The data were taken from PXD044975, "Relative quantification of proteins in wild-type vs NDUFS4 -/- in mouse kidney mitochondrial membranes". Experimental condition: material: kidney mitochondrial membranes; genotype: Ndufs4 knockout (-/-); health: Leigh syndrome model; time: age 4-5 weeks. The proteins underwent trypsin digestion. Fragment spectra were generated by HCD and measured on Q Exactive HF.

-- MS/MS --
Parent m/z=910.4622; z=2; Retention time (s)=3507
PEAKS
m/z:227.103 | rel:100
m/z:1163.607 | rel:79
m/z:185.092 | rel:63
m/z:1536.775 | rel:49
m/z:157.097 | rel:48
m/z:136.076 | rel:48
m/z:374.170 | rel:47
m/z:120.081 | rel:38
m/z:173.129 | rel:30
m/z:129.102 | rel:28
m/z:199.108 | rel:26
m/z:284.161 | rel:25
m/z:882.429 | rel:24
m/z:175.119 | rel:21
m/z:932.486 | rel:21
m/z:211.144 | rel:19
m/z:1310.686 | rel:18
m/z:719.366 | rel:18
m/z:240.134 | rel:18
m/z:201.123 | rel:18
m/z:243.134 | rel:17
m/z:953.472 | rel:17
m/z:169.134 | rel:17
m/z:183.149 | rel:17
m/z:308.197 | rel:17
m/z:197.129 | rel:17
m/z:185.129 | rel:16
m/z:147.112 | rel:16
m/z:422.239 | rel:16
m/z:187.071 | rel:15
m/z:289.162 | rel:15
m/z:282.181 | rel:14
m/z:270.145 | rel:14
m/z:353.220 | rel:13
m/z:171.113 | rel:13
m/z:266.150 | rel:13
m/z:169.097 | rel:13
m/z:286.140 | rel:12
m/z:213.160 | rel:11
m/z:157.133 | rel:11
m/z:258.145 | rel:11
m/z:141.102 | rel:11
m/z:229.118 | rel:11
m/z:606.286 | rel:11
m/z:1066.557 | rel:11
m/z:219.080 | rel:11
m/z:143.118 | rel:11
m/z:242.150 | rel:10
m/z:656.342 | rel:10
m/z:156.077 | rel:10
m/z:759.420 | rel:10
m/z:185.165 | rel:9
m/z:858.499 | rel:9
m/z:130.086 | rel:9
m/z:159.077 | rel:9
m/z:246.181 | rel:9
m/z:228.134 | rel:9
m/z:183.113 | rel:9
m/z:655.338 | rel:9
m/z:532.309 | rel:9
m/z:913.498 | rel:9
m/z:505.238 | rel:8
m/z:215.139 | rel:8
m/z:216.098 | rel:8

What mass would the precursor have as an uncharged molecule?
1818.910 Da, from (m/z − 1.00728) × 2.

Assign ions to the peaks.
| m/z | ion |
|---|---|
| 175.119 | y1 |
| 289.162 | y2 |
| 505.238 | y4 |
| 606.286 | y5 |
| 719.366 | y6 |
| 882.429 | y7 |
| 953.472 | y8 |
| 1066.557 | y9 |
| 1163.607 | y10 |
| 1310.686 | y11 |
| 1536.775 | y13 |
| 185.092 | b2 |
| 284.161 | b3 |
| 266.150 | b3-H2O |
| 157.097 | a2 |
| 157.133 | internal LA-CO |
| 169.134 | internal PV-CO |
| 183.149 | internal PL-CO |
| 185.129 | internal LA |
| 197.129 | internal PV |
| 199.108 | internal PE-CO |
| 211.144 | internal PL |
| 215.139 | internal LT |
| 227.103 | internal PE |
| 282.181 | internal PLA |
| 374.170 | internal PEF |
| 120.081 | immonium F |
| 136.076 | immonium Y |

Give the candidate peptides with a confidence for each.
- SPVPEFPLAYLTSENR - 0.99

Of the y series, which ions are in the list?
y1, y2, y4, y5, y6, y7, y8, y9, y10, y11 and y13.